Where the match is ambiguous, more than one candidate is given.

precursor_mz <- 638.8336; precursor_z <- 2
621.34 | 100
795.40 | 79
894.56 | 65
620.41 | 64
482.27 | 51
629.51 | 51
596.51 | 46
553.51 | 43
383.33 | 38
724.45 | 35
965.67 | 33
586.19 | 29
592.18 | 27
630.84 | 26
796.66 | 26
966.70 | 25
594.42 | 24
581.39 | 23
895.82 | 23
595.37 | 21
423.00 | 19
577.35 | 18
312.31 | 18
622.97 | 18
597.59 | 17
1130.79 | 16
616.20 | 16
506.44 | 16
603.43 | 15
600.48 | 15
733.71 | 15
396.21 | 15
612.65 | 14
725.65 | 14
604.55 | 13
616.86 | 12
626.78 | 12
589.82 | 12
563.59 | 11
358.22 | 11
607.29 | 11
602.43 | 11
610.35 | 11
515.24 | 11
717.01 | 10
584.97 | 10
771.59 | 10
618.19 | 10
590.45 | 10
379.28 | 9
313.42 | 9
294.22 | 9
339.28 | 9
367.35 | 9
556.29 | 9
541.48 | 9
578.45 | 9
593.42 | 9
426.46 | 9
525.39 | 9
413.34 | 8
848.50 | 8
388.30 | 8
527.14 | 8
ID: DPVAVAFADMLK
Posterior probability: 99%
Mods: none | Molecular formula: C58H93N13O17S | Cleavages seen: 8 of 11 | Source protein: Tropomodulin-3 (Tmod3, Q9JHJ0) | Position in protein: 241-252 | Specificity: one end was not made by the enzyme
Peak identities:
- 506.44: y(4)
- 577.35: y(5)
- 724.45: y(6)
- 795.40: y(7)
- 894.56: y(8)
- 965.67: y(9)
- 581.39: y(11)^2
- 312.31: b(3)
- 383.33: b(4)
- 482.27: b(5)
- 553.51: b(6)
- 771.59: b(8)
- 1130.79: b(11)
- 294.22: b(3)-H2O
- 629.51: precursor-H2O^2
- 578.45: y(5) iso1
- 725.65: y(6) iso1
- 966.70: y(9) iso1

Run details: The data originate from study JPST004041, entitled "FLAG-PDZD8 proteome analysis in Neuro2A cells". Derived from Mus musculus. The digestion used trypsin. The instrument in this experiment was LTQ Orbitrap. The fragment scans are low resolution (about ±0.5 m/z).